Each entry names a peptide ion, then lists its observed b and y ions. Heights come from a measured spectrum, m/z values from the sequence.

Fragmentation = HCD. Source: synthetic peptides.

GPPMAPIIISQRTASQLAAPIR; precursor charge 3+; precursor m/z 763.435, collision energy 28
155.081 [28.0] b2
175.119 [2.8] y1
252.134 [9.9] b3
383.175 [6.8] b4
385.256 [0.9] y3
454.212 [32.3] b5
527.330 [1.2] y5
656.378 [0.9] y12 2+
664.349 [1.7] b7
699.894 [3.8] y13 2+
756.436 [3.8] y14 2+
812.978 [4.2] y15 2+
869.520 [1.8] y16 2+
918.047 [97.4] y17 2+
953.565 [25.9] y18 2+
1019.086 [13.5] y19 2+
1067.612 [100.0] y20 2+

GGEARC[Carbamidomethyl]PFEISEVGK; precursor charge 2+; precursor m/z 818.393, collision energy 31
147.113 [30.1] y1
204.134 [100.0] y2
244.093 [5.0] b3
303.203 [51.2] y3
432.245 [7.4] y4
471.231 [6.7] b5
502.716 [18.9] b9 2+
519.277 [29.2] y5
559.258 [23.0] b10 2+
602.774 [15.6] b11 2+
631.262 [5.0] b6
632.361 [15.1] y6
667.296 [7.8] b12 2+
696.851 [29.4] y12 2+
875.383 [20.1] b8
1004.425 [53.7] b9
1117.510 [30.3] b10
1204.542 [13.2] b11
1333.584 [56.1] b12
1432.653 [27.7] b13
1489.674 [14.8] b14

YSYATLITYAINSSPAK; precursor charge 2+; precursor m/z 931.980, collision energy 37
147.113 [29.5] y1
218.150 [16.5] y2
251.103 [55.0] b2
315.203 [100.0] y3
402.235 [37.1] y4
414.166 [14.0] b3
485.203 [22.4] b4
489.267 [33.9] y5
603.310 [57.4] y6
716.394 [40.4] y7
787.431 [38.9] y8
950.494 [34.1] y9
1051.542 [71.4] y10
1164.626 [41.8] y11
1277.710 [22.1] y12

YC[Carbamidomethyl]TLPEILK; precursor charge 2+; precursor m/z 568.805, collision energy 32
147.113 [10.1] y1
260.197 [10.2] y2
300.192 [5.0] y5 2+
324.101 [35.9] b2
356.734 [1.8] y6 2+
373.281 [10.7] y3
425.149 [10.7] b3
487.273 [10.1] y8 2+
502.324 [2.7] y4
538.233 [1.5] b4
599.376 [100.0] y5
712.460 [26.8] y6
764.328 [1.1] b6
813.508 [91.3] y7
877.412 [0.9] b7
973.539 [24.4] y8

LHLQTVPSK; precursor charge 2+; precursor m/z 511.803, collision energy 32
147.113 [13.0] y1
234.145 [12.3] y2
251.150 [97.9] b2
297.174 [0.6] b5 2+
331.198 [100.0] y3
364.234 [22.8] b3
430.266 [6.1] y4
455.261 [69.8] y8 2+
492.293 [5.2] b4
531.314 [8.8] y5
593.341 [8.3] b5
659.372 [14.9] y6
692.409 [14.1] b6
772.456 [67.3] y7
876.494 [0.9] b8
909.515 [2.0] y8

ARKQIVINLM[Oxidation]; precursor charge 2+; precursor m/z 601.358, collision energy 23
166.053 [65.7] y1
279.137 [66.1] y2
356.240 [4.7] b3
393.180 [47.1] y3
405.271 [6.1] b7 2+
462.293 [27.9] b8 2+
484.299 [8.0] b4
506.264 [36.0] y4
518.835 [100.0] b9 2+
597.383 [29.8] b5
605.333 [16.4] y5
696.452 [52.2] b6
718.417 [2.1] y6
809.536 [77.5] b7
846.475 [2.3] y7
923.578 [62.4] b8
974.570 [2.2] y8
1036.663 [40.5] b9

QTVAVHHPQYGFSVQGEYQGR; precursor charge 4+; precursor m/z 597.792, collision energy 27
175.119 [2.2] y1
180.603 [0.5] y3 2+
230.114 [2.4] b2
232.140 [11.3] y2
262.135 [4.0] y4 2+
326.656 [0.5] y5 2+
329.182 [1.3] b3
355.167 [2.9] y6 2+
360.199 [12.8] y3
400.219 [1.1] b4
419.196 [8.0] y7 2+
455.895 [0.8] b12 3+
468.730 [0.8] y8 2+
484.905 [2.3] b13 3+
499.287 [0.7] b5
499.762 [1.9] b9 2+
512.246 [1.7] y9 2+
523.262 [31.9] y4
560.615 [1.0] b15 3+
579.622 [1.4] b16 3+
581.294 [3.2] b10 2+
609.804 [7.9] b11 2+
614.291 [0.9] y11 2+
636.346 [1.6] b6
652.305 [9.7] y5
683.339 [17.5] b12 2+
709.326 [100.0] y6
719.676 [1.7] b19 3+
726.855 [40.7] b13 2+
754.035 [1.0] y20 3+
773.405 [3.3] b7
776.389 [7.7] b14 2+
837.385 [22.9] y7
840.418 [3.4] b15 2+
868.929 [2.3] b16 2+
933.450 [1.3] b17 2+
936.453 [0.9] y8

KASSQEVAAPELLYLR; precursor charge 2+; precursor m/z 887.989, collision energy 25
175.119 [12.0] y1
200.139 [8.1] b2
287.171 [8.5] b3
288.203 [5.1] y2
374.203 [5.1] b4
451.266 [11.2] y3
502.262 [12.1] b5
564.350 [3.7] y4
631.305 [24.2] b6
677.434 [10.3] y5
730.373 [41.0] b7
744.906 [2.0] y13 2+
801.410 [35.9] b8
823.941 [3.7] y15 2+
872.447 [62.7] b9
903.530 [100.0] y7
974.567 [49.7] y8
1045.604 [71.7] y9
1098.543 [5.8] b11
1144.672 [31.4] y10
1273.715 [15.1] y11
1324.711 [4.1] b13
1401.774 [4.6] y12
1488.806 [2.3] y13

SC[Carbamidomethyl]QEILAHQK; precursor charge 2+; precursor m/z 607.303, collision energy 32
147.113 [20.2] y1
248.070 [100.0] b2
275.171 [28.3] y2
376.129 [27.7] b3
412.230 [63.9] y3
483.267 [69.5] y4
483.772 [10.5] y8 2+
505.171 [48.5] b4
563.787 [23.9] y9 2+
596.352 [90.3] y5
618.255 [13.8] b5
709.436 [72.4] y6
731.339 [6.4] b6
802.376 [4.4] b7
838.478 [77.3] y7
939.435 [9.6] b8
966.537 [78.5] y8
1067.494 [6.3] b9

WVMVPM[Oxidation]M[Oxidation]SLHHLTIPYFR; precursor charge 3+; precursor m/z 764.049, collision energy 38
175.119 [36.5] y1
243.129 [4.6] y3 2+
286.155 [100.0] b2
322.187 [4.2] y2
417.195 [20.2] b3
523.793 [4.4] y8 2+
582.303 [62.6] y4
592.322 [4.3] y9 2+
692.380 [2.4] y11 2+
695.388 [14.4] y5
796.435 [34.3] y6
909.519 [40.2] y7
1046.578 [46.7] y8
1183.637 [19.3] y9

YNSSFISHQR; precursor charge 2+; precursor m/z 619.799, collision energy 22
175.119 [11.8] y1
278.114 [62.9] b2
303.178 [25.0] y2
365.146 [19.9] b3
394.214 [1.9] y6 2+
437.730 [7.9] y7 2+
440.236 [25.4] y3
452.178 [3.4] b4
481.246 [72.5] y8 2+
527.268 [92.0] y4
538.268 [50.4] y9 2+
599.246 [9.4] b5
640.353 [56.7] y5
712.330 [7.7] b6
787.421 [48.6] y6
874.453 [44.2] y7
936.421 [10.8] b8
961.485 [100.0] y8
1064.480 [7.3] b9
1075.528 [8.5] y9

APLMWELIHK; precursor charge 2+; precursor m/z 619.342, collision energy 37
147.113 [18.4] y1
169.097 [86.8] b2
282.181 [42.5] b3
284.172 [100.0] y2
320.195 [1.0] y5 2+
397.256 [19.0] y3
413.222 [9.0] b4
478.755 [2.6] y7 2+
510.340 [18.2] y4
535.297 [0.9] y8 2+
583.823 [6.5] y9 2+
599.301 [2.1] b5
639.382 [17.1] y5
728.344 [4.0] b6
825.462 [38.1] y6
841.428 [2.4] b7
956.502 [36.2] y7
1069.586 [18.9] y8
1166.639 [1.5] y9

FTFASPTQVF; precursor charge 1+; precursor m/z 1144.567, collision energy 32
166.086 [27.9] y1
249.123 [37.1] b2
265.155 [6.0] y2
393.213 [20.5] y3
396.192 [41.5] b3
467.229 [20.5] b4
494.261 [8.6] y4
554.261 [23.6] b5
591.314 [100.0] y5
651.314 [4.6] b6
678.346 [16.4] y6
752.361 [6.7] b7
880.420 [8.3] b8
979.488 [8.8] b9

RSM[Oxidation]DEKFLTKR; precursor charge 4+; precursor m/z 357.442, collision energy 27
152.111 [1.4] y2 2+
175.119 [42.6] y1
196.092 [7.5] b3 2+
202.634 [14.4] y3 2+
244.140 [38.0] b2
253.605 [1.5] b4 2+
259.176 [8.5] y4 2+
264.841 [3.1] y6 3+
303.214 [62.0] y2
307.855 [46.0] y7 3+
332.711 [22.6] y5 2+
346.198 [4.1] y8 3+
382.174 [3.1] b6 2+
391.176 [13.3] b3
396.758 [38.0] y6 2+
404.262 [100.0] y3
455.708 [36.3] b7 2+
461.279 [22.6] y7 2+
506.203 [60.5] b4
512.250 [7.4] b8 2+
517.346 [32.7] y4
518.793 [21.6] y8 2+
635.245 [16.3] b5
635.827 [1.4] y10 2+
664.414 [36.3] y5
763.340 [12.4] b6
792.509 [3.2] y6